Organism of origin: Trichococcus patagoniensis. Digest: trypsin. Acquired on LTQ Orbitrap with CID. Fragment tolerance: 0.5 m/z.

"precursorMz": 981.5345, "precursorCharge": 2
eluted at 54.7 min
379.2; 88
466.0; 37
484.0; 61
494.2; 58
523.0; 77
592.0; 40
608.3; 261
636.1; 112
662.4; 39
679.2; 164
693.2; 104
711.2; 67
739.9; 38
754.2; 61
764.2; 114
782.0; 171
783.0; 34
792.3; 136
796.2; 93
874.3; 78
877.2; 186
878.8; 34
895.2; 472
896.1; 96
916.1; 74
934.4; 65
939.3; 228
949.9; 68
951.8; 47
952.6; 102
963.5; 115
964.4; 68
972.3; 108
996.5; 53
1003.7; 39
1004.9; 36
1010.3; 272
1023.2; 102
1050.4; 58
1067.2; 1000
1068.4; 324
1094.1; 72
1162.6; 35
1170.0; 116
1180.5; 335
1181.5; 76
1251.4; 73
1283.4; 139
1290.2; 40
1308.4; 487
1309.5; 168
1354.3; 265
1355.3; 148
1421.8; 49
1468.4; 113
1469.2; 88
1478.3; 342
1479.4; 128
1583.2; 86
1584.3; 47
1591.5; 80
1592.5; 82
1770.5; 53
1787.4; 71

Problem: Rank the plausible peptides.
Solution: TLGVIGLGAIGAM(ox)LANDGFR
Confidence in the match: very high

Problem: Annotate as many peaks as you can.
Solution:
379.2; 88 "y3"
466.0; 37 "b5-18"
484.0; 61 "b5"
494.2; 58 "y4"
523.0; 77 "b6-18"
592.0; 40 "n/a"
608.3; 261 "y5"
636.1; 112 "b7-18"
662.4; 39 "n/a"
679.2; 164 "y6"
693.2; 104 "b8-18"
711.2; 67 "n/a"
739.9; 38 "y15^2+"
754.2; 61 "a9"
764.2; 114 "b9-18"
782.0; 171 "b9"
783.0; 34 "b9 M+1"
792.3; 136 "y7"
796.2; 93 "y16^2+"
874.3; 78 "y18^2+"
877.2; 186 "b10-18"
878.8; 34 "n/a"
895.2; 472 "b10"
896.1; 96 "b10 M+1"
916.1; 74 "n/a"
934.4; 65 "b11-18"
939.3; 228 "y8"
949.9; 68 "n/a"
951.8; 47 "n/a"
952.6; 102 "b11"
963.5; 115 "n/a"
964.4; 68 "n/a"
972.3; 108 "precursor-18^2+"
996.5; 53 "n/a"
1003.7; 39 "n/a"
1004.9; 36 "n/a"
1010.3; 272 "y9"
1023.2; 102 "b12"
1050.4; 58 "y10-17"
1067.2; 1000 "y10"
1068.4; 324 "y10 M+1"
1094.1; 72 "n/a"
1162.6; 35 "n/a"
1170.0; 116 "n/a"
1180.5; 335 "y11"
1181.5; 76 "y11 M+1"
1251.4; 73 "y12"
1283.4; 139 "b14"
1290.2; 40 "n/a"
1308.4; 487 "y13"
1309.5; 168 "y13 M+1"
1354.3; 265 "b15"
1355.3; 148 "b15 M+1"
1421.8; 49 "n/a"
1468.4; 113 "b16"
1469.2; 88 "b16 M+1"
1478.3; 342 "y15"
1479.4; 128 "y15 M+1"
1583.2; 86 "n/a"
1584.3; 47 "n/a"
1591.5; 80 "y16"
1592.5; 82 "y16 M+1"
1770.5; 53 "n/a"
1787.4; 71 "n/a"

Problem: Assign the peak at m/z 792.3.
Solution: Peak at m/z 792.3, assigned y7: the last 7 residues (LANDGFR), charge 1+.

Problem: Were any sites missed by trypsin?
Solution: No.